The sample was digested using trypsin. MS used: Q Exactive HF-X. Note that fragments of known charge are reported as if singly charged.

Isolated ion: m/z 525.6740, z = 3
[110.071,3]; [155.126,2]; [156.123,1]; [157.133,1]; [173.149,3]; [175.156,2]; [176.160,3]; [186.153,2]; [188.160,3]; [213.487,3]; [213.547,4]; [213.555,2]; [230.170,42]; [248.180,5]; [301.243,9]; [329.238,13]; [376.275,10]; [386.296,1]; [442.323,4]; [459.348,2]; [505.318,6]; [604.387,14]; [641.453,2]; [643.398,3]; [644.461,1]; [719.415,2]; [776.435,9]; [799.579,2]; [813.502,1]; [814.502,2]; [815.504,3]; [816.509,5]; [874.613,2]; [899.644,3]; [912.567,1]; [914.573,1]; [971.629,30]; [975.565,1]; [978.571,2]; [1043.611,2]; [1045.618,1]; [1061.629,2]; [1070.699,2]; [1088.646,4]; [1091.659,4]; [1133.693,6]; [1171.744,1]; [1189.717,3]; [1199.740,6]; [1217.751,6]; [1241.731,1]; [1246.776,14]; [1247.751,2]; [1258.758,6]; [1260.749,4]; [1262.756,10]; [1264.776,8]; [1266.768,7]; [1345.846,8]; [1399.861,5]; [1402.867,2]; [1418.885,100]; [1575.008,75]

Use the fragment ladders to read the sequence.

At charge 3+, a precursor m/z of 525.6740 gives a neutral mass of 1574.000 Da.

The y ladder begins at 19.018 (water plus a proton) and is read from the C-terminus:
y1 376.275: +357.257 = K(+229.16)
y2 505.318: +129.043 = E
y3 604.387: +99.069 = V
y4 719.415: +115.028 = D
y5 776.435: +57.020 = G
y6 1133.693: +357.258 = K(+229.16)
y7 1246.776: +113.083 = L/I
Gap from the last y ion to MH+: 328.23 = V with the terminal +229.16

The b series is read from the N-terminus and starts from a proton (1.007):
b1 329.238: +328.231 = V with the terminal +229.16
b2 442.323: +113.085 = L/I
b3 799.579: +357.256 = K(+229.16)
b5 971.629: +172.050 = perhaps D + G (order unknown)
b6 1070.699: +99.070 = V
b7 1199.740: +129.041 = E
The whole peptide (MH+ - H2O) lies 357.26 above the last b ion, matching K(+229.16)

Assigned peptide [TMT6plex]-VLK[TMT6plex]GDVEK[TMT6plex], theoretical mass 1574.001 Da. Note that the steps do not separate L from I.

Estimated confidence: 0.99
Fragment ions: 376.275 y1; 505.318 y2; 604.387 y3; 719.415 y4; 776.435 y5; 1133.693 y6; 1246.776 y7; 329.238 b1; 442.323 b2; 799.579 b3; 971.629 b5; 1070.699 b6; 1199.740 b7; 301.243 a1; 1171.744 a7; 1575.008 parent; 643.398 LK[TMT6plex]GD internal; 230.170 tag ion